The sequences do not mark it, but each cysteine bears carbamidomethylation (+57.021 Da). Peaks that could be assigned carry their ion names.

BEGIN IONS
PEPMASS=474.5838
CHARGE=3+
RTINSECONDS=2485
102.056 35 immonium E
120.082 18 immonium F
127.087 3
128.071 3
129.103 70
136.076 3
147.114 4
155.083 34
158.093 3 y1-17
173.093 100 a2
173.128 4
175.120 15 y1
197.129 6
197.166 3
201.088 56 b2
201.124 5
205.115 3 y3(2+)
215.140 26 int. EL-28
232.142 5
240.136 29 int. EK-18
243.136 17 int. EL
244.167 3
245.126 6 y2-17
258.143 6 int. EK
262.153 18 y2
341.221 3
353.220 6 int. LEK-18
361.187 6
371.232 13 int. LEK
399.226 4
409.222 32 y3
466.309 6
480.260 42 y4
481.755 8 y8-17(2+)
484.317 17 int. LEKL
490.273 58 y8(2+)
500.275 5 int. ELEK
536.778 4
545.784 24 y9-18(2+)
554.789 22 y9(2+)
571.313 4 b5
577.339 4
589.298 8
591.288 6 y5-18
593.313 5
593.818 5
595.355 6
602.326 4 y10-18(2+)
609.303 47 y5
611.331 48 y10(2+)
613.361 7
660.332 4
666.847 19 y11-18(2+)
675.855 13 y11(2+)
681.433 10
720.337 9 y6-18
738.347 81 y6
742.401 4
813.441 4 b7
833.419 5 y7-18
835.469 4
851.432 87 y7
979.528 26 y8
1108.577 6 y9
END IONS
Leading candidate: AELEKLEEAFSR
Probability correct: 0.99
Lower-ranked matches: none found
Formula: C62H100N16O22 | Calculated mass: 1420.7198 Da | Error: +6.9 ppm | Explained intensity: 80% | Observed mass: 1420.730 Da | Termini: one end was not made by the enzyme | Order taken from the database: none

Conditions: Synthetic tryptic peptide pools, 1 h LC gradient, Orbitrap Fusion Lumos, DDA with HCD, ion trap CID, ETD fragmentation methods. Sample conditions: run type: standard; material: synthetic tryptic peptide pool. Fragmentation method: HCD. Source: synthetic peptides.